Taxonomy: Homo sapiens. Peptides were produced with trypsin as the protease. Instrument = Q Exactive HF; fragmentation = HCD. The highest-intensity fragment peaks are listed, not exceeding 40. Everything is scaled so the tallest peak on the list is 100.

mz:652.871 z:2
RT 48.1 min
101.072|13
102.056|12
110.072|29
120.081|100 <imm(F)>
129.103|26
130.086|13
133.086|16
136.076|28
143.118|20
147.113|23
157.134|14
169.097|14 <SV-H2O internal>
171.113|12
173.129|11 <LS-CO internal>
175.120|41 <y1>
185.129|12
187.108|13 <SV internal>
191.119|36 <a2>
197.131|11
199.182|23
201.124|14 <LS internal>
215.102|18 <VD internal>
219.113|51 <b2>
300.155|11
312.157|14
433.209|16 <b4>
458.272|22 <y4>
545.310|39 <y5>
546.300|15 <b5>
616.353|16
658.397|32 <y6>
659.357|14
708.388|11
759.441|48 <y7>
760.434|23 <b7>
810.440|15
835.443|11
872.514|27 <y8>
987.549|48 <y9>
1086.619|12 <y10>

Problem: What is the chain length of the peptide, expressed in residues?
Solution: It contains 12 residues.

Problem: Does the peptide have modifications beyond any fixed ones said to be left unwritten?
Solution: None.

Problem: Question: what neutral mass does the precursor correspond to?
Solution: M = (m/z − 1.00728) × 2 = 1303.727 Da.

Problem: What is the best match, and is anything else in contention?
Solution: AFVDLTLSPSVR
Est. probability: 99%
Close rivals: -

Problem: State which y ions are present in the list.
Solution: y1, y4, y5, y6, y7, y8, y9 and y10.

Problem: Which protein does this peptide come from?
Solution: Solute carrier family 12 member 9 (SLC12A9, Q9BXP2), residues 596 to 607.

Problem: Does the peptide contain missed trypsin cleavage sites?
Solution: None present.